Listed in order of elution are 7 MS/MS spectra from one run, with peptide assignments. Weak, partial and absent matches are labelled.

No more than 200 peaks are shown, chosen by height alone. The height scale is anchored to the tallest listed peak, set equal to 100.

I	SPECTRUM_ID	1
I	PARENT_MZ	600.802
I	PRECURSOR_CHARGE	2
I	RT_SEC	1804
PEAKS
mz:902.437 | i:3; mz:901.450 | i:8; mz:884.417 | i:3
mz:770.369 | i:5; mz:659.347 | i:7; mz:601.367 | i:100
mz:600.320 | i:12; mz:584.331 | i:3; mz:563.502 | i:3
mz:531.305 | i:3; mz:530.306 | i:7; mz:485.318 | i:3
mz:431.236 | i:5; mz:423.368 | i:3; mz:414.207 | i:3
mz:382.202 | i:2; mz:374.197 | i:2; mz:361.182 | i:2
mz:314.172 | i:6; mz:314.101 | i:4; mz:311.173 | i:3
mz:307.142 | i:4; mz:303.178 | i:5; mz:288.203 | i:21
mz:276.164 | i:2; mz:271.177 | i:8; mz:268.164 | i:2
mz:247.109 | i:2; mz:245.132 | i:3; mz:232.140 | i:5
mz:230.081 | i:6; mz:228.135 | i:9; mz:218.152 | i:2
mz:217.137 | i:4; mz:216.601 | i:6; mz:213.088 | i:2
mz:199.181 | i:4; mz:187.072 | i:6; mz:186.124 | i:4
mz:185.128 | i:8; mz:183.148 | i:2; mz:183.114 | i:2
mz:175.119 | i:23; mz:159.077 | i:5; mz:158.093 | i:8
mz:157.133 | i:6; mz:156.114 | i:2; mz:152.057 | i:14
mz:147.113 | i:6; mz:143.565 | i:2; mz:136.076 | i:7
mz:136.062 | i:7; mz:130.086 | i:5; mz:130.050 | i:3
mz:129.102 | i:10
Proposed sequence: DALNQEVQGAR
Probability correct: 0.99
Residues whose order the peaks leave open: D1-A2, N4-Q5, G9-A10
Assigned peaks:
175.12 y1
158.09 y1-NH3
901.45 y8
530.31 y5
659.35 y6
187.07 b2
159.08 a2
431.24 y4
303.18 y3
770.37 b7
531.31 y5 isotope
884.42 y8-NH3

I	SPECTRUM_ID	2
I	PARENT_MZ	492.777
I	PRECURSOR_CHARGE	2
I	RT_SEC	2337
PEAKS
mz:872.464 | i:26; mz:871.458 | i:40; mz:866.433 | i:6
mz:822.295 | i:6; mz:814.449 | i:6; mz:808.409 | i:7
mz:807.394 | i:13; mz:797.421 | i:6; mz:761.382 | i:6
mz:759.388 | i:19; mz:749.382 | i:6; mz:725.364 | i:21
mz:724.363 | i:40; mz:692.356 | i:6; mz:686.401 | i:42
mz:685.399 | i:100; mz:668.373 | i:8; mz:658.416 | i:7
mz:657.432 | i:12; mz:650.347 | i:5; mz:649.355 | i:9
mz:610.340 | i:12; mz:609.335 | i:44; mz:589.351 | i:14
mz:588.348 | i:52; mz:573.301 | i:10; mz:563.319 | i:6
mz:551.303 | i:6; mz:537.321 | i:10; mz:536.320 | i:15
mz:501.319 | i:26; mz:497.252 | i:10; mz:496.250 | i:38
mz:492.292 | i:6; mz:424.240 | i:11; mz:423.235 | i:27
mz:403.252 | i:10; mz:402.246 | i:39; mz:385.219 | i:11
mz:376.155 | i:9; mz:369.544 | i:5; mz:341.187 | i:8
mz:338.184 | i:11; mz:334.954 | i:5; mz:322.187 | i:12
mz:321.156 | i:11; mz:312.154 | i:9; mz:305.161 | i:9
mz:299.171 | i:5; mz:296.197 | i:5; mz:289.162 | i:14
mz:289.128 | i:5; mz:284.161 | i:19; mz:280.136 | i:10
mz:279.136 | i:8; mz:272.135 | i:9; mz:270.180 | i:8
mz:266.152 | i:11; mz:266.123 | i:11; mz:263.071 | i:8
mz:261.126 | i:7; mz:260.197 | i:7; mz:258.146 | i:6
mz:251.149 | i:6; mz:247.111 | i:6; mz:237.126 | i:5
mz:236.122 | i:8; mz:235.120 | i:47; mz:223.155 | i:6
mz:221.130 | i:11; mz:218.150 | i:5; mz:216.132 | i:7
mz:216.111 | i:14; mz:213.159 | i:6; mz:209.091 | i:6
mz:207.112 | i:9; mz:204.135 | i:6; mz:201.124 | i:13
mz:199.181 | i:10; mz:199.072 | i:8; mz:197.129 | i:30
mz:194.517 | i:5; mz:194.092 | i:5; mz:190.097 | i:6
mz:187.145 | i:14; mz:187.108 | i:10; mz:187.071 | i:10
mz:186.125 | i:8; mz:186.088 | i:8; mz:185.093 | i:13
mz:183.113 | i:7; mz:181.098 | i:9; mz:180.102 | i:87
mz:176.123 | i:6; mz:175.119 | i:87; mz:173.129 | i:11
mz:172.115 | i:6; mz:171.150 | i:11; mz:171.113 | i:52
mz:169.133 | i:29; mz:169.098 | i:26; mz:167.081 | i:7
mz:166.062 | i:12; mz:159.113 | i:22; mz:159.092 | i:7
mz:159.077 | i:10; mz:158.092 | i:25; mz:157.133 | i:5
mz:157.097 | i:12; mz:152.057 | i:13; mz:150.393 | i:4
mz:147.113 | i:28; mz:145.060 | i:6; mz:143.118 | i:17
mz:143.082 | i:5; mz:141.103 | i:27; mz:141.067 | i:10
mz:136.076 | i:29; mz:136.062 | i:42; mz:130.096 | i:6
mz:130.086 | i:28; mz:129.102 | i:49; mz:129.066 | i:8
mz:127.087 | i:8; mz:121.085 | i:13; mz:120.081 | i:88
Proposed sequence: IGEPSVLNR
Probability correct: 0.99
Residues whose order the peaks leave open: none
Assigned peaks:
685.40 y6
175.12 y1
171.11 b2
588.35 y5
686.40 y6 isotope
871.46 y8
402.25 y3
872.46 y8 isotope
501.32 y4
158.09 y1-NH3
284.16 int PSV
143.12 a2
589.35 y5 isotope
289.16 y2
385.22 y3-NH3
266.15 int PSV-H2O
403.25 y3 isotope
272.14 y2-NH3
668.37 y6-NH3
172.12 b2 isotope
814.45 y7
176.12 y1 isotope
797.42 y7-NH3

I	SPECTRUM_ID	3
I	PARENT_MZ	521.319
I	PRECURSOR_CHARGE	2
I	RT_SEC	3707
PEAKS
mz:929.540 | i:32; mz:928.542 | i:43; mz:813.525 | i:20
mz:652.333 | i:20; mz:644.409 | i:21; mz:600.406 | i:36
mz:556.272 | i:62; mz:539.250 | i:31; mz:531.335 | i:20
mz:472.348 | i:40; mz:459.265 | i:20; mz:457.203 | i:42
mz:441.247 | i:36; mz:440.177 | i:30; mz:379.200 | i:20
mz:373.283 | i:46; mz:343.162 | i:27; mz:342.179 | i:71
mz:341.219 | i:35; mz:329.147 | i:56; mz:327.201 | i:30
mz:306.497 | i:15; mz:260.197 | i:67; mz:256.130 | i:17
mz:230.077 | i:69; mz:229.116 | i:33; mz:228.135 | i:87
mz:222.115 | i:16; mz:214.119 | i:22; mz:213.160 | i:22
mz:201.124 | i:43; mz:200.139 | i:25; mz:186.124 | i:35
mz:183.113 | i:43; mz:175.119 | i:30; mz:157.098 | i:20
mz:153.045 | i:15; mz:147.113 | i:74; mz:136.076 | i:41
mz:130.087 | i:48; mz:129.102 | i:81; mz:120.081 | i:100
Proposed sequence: IN(+0.98)NVQVILK
Probability correct: 0.95
Residues whose order the peaks leave open: none
Assigned peaks:
129.10 y1-H2O
147.11 y1
342.18 int NVQ
260.20 y2
329.15 int N(+0.98)NV
130.09 y1-NH3
373.28 y3
928.54 y8
201.12 a2
457.20 int N(+0.98)NVQ
472.35 y4
600.41 y5
441.25 int NVQV
341.22 int QVI
229.12 b2
929.54 y8 isotope
327.20 int VQV
343.16 b3
652.33 b6-NH3
813.53 y7

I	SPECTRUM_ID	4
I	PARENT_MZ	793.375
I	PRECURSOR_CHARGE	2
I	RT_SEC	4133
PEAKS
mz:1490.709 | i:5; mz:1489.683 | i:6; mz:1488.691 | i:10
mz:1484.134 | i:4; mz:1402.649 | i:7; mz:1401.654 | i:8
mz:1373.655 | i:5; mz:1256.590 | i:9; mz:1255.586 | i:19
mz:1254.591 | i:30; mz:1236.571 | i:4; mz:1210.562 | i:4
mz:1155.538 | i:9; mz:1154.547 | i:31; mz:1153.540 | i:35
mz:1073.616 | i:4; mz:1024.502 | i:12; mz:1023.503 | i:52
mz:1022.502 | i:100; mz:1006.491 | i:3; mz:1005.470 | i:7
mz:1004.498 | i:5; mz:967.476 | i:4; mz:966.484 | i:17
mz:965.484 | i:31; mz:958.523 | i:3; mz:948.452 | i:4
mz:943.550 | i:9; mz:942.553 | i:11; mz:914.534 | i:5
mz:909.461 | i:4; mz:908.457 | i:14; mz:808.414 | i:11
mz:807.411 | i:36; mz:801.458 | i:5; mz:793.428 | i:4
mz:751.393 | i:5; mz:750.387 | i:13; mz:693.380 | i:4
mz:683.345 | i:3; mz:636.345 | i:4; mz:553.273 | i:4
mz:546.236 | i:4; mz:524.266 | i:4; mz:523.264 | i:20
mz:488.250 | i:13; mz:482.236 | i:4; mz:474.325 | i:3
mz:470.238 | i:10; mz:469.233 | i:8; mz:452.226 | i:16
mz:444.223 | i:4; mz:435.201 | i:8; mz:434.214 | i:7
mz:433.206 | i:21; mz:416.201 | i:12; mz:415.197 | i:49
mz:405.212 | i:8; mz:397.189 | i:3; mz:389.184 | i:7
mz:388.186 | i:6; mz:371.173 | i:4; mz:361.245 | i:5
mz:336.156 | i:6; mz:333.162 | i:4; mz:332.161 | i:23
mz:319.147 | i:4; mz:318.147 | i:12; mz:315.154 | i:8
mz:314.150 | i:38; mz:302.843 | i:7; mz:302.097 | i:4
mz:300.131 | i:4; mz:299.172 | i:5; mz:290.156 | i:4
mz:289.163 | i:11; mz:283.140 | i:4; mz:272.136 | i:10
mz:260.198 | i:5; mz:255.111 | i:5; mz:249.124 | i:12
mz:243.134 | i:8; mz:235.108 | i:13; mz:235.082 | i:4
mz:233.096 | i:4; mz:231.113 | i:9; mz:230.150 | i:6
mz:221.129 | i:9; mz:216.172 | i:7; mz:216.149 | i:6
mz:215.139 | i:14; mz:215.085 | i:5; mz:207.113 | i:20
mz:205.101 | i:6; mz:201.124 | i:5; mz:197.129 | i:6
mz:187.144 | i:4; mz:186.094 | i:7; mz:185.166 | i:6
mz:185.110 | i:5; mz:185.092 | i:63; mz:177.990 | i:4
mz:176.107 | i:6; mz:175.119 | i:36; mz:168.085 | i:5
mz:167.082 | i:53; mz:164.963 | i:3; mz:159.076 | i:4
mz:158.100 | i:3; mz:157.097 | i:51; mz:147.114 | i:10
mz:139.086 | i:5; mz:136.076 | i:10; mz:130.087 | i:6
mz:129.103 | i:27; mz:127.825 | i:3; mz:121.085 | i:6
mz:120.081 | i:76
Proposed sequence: PSFTMGGTGGGIAYNR
Probability correct: 0.99
Residues whose order the peaks leave open: none
Assigned peaks:
1022.50 y11
120.08 immonium F
185.09 b2
167.08 b2-H2O
1023.50 y11 isotope
157.10 a2
415.20 b4-H2O
314.15 b3-H2O
807.41 y8
175.12 y1
1153.54 y12
965.48 y10
1154.55 y12 isotope
1254.59 y13
332.16 b3
433.21 b4
523.26 y4
207.11 int SF-CO
1255.59 y13 isotope
966.48 y10 isotope
452.23 y3
908.46 y9
750.39 y7
235.11 int SF
249.12 int FT
416.20 b4-H2O isotope
1024.50 y11 2nd isotope
318.15 int SFT-H2O
808.41 y8 isotope
289.16 y2
1488.69 y15
136.08 immonium Y
272.14 y2-NH3
1256.59 y13 2nd isotope
231.11 int FT-H2O
221.13 int FT-CO
405.21 a4
1401.65 y14
315.15 b3-H2O isotope
435.20 y3-NH3
186.09 b2 isotope
1005.47 y11-NH3
1402.65 y14 isotope
434.21 y3-H2O
1489.68 y15 isotope
205.10 int TM-CO
121.09 immonium F isotope
336.16 int SFT
215.09 int TM-H2O
1004.50 y11-H2O
751.39 y7 isotope
168.09 b2-H2O isotope
299.17 int GGIA
333.16 b3 isotope
233.10 int TM
948.45 y10-NH3
909.46 y9 isotope
524.27 y4 isotope
159.08 int GT
546.24 b5-H2O
1236.57 y13-H2O
636.35 y5
158.10 a2 isotope

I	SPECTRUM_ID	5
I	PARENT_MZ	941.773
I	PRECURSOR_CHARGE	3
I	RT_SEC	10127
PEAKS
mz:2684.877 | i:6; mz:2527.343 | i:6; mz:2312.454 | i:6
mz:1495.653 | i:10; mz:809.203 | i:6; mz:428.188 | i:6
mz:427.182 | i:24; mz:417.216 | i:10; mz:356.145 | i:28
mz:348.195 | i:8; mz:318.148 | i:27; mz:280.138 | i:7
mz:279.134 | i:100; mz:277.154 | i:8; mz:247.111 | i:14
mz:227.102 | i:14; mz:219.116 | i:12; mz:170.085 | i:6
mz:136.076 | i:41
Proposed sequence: M(+15.99)VAVFDTAFHQTMPEEAYLYALPY
Probability correct: 0.60
Assigned peaks:
279.13 y2
136.08 immonium Y
356.15 int PEE
318.15 b3
427.18 int PEEA
227.10 int PE
247.11 b2
219.12 a2
417.22 b4
277.15 int YL
280.14 y2 isotope
428.19 int PEEA isotope

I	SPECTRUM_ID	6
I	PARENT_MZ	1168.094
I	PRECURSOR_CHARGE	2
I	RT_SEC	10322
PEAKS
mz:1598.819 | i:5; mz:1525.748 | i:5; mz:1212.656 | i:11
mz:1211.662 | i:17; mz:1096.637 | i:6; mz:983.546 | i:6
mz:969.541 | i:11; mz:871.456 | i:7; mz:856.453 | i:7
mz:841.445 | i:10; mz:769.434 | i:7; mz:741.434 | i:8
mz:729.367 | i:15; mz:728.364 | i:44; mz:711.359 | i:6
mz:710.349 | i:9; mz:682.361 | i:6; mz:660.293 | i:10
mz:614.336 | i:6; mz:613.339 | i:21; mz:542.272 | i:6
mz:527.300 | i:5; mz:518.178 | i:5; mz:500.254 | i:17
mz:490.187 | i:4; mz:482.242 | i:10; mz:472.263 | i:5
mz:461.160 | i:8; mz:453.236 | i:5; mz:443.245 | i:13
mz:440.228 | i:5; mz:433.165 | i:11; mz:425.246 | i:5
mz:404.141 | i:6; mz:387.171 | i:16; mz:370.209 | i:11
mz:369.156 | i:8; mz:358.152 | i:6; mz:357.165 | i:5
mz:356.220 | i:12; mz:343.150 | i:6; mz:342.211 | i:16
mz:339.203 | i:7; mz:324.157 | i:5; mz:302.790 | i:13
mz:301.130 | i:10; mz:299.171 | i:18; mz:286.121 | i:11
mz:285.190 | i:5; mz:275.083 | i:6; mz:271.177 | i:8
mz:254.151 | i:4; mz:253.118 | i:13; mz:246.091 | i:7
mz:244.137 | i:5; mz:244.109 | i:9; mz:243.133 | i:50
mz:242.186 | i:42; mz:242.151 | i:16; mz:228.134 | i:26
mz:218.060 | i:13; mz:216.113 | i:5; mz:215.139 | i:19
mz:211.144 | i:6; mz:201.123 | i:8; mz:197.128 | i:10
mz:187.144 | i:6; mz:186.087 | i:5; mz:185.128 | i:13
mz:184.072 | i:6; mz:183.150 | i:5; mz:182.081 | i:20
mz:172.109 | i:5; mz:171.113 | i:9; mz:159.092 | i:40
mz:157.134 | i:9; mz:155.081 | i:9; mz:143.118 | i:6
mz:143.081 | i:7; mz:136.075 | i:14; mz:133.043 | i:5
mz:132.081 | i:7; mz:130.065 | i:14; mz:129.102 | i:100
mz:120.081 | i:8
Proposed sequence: LELKPGMTLLDIGC(+57.02)GWGGLAAY
Probability correct: 0.90
Residues whose order the peaks leave open: L1-E2, K4-M7, T8-L9, I12-G15, W16-L19
Assigned peaks:
243.13 b2
159.09 immonium W
228.13 int GGL
613.34 int PGMTLL
182.08 y1
215.14 a2
299.17 int GGLA
1211.66 b11
500.25 int PGMTL
387.17 int PGMT
242.15 int GLA
136.08 immonium Y
253.12 y2
356.22 b3
286.12 int PGM
1212.66 b11 isotope
301.13 int GWG
741.43 a7
461.16 int GC(+57.02)GW
769.43 b7
275.08 int GC(+57.02)G
1096.64 b10
358.15 int GWGG
983.55 b9
404.14 int C(+57.02)GW
1598.82 b15
324.16 y3
133.04 immonium C(cam)
244.14 b2 isotope

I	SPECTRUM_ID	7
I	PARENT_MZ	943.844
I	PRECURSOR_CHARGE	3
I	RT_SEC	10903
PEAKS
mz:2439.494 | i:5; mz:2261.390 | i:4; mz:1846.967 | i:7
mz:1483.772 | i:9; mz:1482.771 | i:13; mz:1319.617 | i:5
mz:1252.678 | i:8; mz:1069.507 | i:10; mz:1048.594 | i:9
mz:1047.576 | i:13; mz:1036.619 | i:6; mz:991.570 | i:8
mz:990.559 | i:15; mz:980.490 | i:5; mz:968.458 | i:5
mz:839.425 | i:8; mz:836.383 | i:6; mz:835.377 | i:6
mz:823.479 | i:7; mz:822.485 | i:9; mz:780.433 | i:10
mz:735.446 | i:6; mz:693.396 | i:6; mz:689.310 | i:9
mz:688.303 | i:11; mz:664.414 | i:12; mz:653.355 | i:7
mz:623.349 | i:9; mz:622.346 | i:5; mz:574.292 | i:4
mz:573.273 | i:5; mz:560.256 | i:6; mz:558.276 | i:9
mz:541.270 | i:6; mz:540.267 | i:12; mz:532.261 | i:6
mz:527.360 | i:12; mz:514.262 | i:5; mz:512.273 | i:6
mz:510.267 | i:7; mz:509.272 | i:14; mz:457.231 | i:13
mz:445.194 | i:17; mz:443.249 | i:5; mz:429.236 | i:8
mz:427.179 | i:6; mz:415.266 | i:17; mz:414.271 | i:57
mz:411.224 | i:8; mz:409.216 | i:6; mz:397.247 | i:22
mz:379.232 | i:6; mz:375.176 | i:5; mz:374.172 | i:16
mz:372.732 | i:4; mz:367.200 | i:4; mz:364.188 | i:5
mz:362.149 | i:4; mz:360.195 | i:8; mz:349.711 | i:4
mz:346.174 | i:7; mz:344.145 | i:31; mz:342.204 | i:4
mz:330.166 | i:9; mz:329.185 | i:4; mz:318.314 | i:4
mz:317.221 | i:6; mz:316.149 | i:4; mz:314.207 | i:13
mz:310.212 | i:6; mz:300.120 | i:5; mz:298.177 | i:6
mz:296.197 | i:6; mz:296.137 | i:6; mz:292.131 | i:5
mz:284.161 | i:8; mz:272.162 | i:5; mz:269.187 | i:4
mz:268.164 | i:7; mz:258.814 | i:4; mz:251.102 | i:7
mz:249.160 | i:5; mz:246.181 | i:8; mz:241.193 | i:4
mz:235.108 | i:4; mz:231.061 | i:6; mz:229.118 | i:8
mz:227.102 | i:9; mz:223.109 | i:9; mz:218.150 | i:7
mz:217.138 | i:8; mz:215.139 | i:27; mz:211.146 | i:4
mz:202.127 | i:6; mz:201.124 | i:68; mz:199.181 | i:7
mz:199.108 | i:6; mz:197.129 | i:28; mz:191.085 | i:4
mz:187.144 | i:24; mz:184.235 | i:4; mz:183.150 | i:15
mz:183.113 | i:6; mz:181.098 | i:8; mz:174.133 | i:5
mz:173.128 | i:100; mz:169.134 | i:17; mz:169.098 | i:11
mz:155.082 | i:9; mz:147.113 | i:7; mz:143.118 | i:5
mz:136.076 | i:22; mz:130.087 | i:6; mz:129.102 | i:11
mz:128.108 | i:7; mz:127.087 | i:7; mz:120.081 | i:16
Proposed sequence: SIITLDDLISYLTESETLSAHLPAVK
Probability correct: 0.99
Residues whose order the peaks leave open: S1-I2, T4-L12, T13-E14, S15-E16, T17-L18
Assigned peaks:
173.13 a2
201.12 b2
414.27 y4
344.15 int LDD
136.08 immonium Y
397.25 b4-H2O
445.19 int TLDD
1482.77 y14
457.23 int LDDL
314.21 b3
664.41 y6
527.36 y5
129.10 y1-H2O
822.49 y8
1483.77 y14 isotope
330.17 int TLD
246.18 y2
429.24 int DLIS
1252.68 y12
268.16 int PAV
346.17 int ISY-H2O
147.11 y1
735.45 y7
296.14 int SAH
183.11 b2-H2O
296.20 b3-H2O
1036.62 y10
317.22 y3
202.13 b2 isotope
409.22 int LSAH
130.09 y1-NH3
174.13 a2 isotope
364.19 int ISY
443.25 int ITLD
272.16 int LSA
342.20 int DLI

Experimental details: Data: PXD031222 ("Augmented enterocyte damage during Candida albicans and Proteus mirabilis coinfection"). The study covers Candida albicans and Proteus mirabilis HI4320. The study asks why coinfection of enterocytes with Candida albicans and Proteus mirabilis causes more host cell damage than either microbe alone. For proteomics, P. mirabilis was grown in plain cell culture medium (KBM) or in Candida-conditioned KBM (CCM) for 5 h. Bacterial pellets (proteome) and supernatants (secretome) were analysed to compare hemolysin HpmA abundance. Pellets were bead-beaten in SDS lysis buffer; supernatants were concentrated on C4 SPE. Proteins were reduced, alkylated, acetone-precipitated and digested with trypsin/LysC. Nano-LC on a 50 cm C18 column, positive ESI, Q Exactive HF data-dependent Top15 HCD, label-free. Proteins were proteolysed with trypsin. The instrument was Q Exactive HF.